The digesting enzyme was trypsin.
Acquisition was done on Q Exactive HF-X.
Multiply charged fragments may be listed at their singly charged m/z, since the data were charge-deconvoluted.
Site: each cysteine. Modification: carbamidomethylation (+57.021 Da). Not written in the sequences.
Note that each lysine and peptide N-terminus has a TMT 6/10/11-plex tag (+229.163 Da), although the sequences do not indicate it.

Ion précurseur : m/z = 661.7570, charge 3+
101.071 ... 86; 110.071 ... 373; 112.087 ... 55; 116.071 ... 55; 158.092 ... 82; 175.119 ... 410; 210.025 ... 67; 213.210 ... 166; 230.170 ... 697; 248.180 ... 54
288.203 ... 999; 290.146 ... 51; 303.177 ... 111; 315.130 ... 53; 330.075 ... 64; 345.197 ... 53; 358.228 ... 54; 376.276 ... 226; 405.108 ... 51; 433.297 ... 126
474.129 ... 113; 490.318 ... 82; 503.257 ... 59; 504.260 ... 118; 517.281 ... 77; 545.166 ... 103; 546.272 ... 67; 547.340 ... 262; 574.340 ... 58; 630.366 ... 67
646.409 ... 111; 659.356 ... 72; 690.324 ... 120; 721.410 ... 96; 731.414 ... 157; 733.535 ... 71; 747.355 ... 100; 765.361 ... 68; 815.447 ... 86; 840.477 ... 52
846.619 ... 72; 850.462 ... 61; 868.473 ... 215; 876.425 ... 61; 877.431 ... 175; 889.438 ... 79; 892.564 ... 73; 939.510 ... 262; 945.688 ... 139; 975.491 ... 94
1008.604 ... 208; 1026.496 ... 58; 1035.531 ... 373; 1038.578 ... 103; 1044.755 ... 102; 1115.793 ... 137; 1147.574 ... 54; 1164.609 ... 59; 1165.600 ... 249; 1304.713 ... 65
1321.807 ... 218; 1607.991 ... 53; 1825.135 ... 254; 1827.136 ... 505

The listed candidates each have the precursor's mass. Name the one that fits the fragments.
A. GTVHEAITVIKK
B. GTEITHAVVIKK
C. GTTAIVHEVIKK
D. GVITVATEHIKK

B, GTEITHAVVIKK.

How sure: near certain, 99%
Assigned peaks:
y1	376.276
y2	733.535
y3	846.619
y4	945.688
y5	1044.755
y6	1115.793
b3	517.281
b4	630.366
b5	731.414
b6	868.473
b7	939.510
b8	1038.578
b11	1607.991
b6-18	850.462
a6	840.477
Imm-H	110.071
intact tag	230.170